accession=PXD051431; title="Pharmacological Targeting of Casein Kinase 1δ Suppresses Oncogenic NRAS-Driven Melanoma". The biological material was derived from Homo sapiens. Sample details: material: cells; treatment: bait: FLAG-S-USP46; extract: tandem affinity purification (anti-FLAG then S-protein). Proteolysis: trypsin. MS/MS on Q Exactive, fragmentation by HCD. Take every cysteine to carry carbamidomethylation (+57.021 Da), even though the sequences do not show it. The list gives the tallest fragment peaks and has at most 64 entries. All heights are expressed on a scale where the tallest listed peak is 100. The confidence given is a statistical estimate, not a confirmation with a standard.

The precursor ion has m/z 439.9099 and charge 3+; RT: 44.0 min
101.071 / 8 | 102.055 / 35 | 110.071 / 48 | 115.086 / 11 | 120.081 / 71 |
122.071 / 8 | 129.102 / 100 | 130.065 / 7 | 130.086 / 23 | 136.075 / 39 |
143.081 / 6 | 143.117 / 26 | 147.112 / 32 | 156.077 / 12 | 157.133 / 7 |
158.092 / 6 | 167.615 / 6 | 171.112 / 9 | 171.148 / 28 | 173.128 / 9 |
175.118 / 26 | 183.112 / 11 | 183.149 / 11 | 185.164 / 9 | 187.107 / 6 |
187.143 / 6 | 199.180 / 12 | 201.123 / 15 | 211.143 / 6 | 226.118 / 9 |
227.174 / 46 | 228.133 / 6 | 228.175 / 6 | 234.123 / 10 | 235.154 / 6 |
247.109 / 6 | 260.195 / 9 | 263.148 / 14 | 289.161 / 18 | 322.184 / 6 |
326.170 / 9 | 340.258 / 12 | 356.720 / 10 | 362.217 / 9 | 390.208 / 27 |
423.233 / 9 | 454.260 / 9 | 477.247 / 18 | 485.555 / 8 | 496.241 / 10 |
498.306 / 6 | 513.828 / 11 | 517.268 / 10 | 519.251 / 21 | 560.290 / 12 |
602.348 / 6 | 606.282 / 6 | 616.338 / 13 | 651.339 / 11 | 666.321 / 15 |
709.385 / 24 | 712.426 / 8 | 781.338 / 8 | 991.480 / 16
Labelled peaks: imm. F at 120.081; imm. E at 102.055; a2 at 171.148; y3 at 390.208; y1 at 175.118; y4 at 519.251; y2 at 289.161; y8 at 991.480; y5 at 666.321; y9²⁺ at 560.290; y8²⁺ at 496.241; int(PID) at 326.170; y6 at 781.338; y1-NH3 at 158.092
Interpretation: VVKPIDFETNR, probability 99%
Modified residues: none | Formula: C59H96N16O18 | Precursor mass error: -0.7 ppm | Observed mass: 1316.708 Da | Peptide ends: one end was not made by the enzyme | Stretches of unproven order: P4-I5